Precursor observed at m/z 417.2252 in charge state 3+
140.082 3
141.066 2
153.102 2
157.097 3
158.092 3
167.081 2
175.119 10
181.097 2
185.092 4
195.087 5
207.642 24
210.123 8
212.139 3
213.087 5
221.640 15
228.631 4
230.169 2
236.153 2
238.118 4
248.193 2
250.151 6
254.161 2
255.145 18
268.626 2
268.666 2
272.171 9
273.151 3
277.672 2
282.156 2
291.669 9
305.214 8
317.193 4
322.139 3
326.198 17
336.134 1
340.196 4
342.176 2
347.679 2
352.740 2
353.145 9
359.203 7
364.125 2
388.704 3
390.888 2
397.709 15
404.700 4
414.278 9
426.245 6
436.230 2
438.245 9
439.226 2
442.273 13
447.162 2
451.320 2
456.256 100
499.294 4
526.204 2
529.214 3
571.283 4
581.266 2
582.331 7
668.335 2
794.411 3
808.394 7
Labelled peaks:
- y1 +R, 175.119
- y2 +P, 272.171
- y3 +S, 359.203
- y4 +P, 456.256
- y4^2+, 228.631
- y5 +D, 571.283
- y6 +P, 668.335
- y8 +GT[-18.0106], 808.394
- y8^2+, 404.700
- b1 +[+304.2071]-H, 442.273
- b1^2+, 221.640
- b2 +G, 499.294
- b2^2+, 250.151
- b3 +T[-18.0106], 582.331
- b3^2+, 291.669
- b4^2+ +P, 340.196
- b5 +D, 794.411
- b5^2+, 397.709
- y1-17, 158.092
- y2-18, 254.161
- y2-17, 255.145
- y3-17, 342.176
- y4-18, 438.245
- y4-17, 439.226
- b5-18^2+, 388.704
- a1, 414.278
- GT[-18.0106] internal, 141.066
- T[-18.0106]P-28 internal, 153.102
- PS-28 internal, 157.097
- PS-18 internal, 167.081
- T[-18.0106]P internal, 181.097
- PS internal, 185.092
- PD internal, 213.087
- GT[-18.0106]P internal, 238.118
- GT[-18.0106]PD internal, 353.145
- cleaved tag, 305.214
Leading candidate: [+304.2071]-HGT[-18.0106]PDPSPR, 90%
Calculated monoisotopic mass: 1248.6536 Da
Precursor error: +0.2 ppm
Matched intensity: 73%
Cleavages seen: 8 of 8
Protein: BUD13 homolog (BUD13, Q9BRD0)
Position in protein: 133-141
Organism: Homo sapiens
Measured neutral mass: 1248.654 Da
Residues whose order the peaks leave open: none

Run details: Species: Homo sapiens. Sample conditions: run type: fraction series; extract: Fe-NTA phosphopeptide enrichment; fraction: 7. The protease used was trypsin. The spectra come from Orbitrap Ascend, and fragmentation was by HCD.